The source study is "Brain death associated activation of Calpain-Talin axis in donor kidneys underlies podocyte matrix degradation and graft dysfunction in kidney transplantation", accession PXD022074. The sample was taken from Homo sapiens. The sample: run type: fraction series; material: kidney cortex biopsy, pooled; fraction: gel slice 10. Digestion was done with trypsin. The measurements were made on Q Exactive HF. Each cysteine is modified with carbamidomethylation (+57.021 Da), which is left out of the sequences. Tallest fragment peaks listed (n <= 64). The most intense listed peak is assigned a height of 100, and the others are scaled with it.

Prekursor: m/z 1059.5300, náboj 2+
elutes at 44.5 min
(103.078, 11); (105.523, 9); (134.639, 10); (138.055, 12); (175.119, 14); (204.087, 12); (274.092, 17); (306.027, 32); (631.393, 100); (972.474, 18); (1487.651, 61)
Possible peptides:
#1 GTVNVTREDSPSEDPVFLR (confidence 60%)
Measured neutral mass: 2117.045 Da
Fragment assignments: 175.12 -> y1; 631.39 -> y5; 972.47 -> b9; 1487.65 -> b14